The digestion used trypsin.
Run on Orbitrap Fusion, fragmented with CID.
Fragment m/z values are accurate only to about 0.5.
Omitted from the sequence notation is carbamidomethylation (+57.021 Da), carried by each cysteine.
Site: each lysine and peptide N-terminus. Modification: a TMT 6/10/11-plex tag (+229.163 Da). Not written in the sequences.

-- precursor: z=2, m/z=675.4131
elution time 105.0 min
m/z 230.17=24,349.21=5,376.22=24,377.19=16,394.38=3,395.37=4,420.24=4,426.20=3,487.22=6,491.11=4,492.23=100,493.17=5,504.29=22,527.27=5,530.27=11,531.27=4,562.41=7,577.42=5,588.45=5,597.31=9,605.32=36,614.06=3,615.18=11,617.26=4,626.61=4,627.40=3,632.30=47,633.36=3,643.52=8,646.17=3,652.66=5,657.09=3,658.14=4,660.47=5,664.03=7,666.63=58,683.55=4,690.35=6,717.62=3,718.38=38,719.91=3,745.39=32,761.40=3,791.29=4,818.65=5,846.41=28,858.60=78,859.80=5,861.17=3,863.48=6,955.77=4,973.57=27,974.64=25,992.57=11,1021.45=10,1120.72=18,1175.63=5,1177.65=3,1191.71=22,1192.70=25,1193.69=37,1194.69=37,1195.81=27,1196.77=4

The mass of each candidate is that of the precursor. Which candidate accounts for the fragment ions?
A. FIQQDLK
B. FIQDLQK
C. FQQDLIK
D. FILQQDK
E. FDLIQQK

Choice E (FDLIQQK). Series b and y, matched ions: 6 for A, 8 for B, 8 for C, 7 for D and 13 for E.

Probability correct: 0.99
Peak annotations: 376.22 = y1; 504.29 = y2; 632.30 = y3; 745.39 = y4; 858.60 = y5; 973.57 = y6; 377.19 = b1; 492.23 = b2; 605.32 = b3; 718.38 = b4; 846.41 = b5; 349.21 = a1; 577.42 = a3; 690.35 = a4; 666.63 = parent-18^2; 493.17 = b2+i; 633.36 = y3+i; 859.80 = y5+i